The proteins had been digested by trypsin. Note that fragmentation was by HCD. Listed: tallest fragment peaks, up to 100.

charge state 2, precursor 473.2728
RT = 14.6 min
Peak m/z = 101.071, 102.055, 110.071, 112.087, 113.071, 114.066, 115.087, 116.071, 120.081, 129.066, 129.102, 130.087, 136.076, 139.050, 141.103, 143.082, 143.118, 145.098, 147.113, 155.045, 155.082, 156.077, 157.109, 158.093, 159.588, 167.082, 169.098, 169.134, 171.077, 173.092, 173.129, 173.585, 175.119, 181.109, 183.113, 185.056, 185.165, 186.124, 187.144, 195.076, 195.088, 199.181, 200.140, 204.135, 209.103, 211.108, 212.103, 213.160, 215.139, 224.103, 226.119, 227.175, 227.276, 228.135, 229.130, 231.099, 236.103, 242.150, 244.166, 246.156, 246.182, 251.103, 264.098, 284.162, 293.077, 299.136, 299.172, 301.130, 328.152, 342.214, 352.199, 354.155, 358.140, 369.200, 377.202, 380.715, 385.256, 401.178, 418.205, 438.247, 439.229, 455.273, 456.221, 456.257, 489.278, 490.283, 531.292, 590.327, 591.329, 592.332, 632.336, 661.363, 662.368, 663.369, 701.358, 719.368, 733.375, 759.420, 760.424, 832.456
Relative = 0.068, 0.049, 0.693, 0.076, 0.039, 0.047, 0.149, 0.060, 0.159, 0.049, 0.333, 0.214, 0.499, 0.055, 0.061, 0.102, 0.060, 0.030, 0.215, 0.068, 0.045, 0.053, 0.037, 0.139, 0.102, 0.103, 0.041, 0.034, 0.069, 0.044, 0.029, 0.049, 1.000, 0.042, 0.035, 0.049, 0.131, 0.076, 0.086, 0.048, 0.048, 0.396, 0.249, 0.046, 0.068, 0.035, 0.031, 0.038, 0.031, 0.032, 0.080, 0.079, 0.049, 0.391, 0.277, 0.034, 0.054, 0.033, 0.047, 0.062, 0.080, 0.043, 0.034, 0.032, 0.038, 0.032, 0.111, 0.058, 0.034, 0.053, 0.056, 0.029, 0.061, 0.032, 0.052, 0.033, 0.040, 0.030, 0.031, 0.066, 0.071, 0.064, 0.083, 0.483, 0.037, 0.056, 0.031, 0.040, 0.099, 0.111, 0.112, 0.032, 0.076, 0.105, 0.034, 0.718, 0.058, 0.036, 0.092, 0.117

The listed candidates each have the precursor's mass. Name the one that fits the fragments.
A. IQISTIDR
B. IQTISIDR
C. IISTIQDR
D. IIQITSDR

(C)

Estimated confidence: 0.99
Assignments:
- imm. Q, 101.071
- imm. R-NH3, 112.087
- y1-H2O+, 157.109
- y1-NH3+, 158.093
- y1+, 175.119
- a2+, 199.181
- b2+, 227.175
- y3-NH3+, 401.178
- y3+, 418.205
- y4+, 531.292
- y5+, 632.336
- y6-H2O+, 701.358
- y6+, 719.368
- y7+, 832.456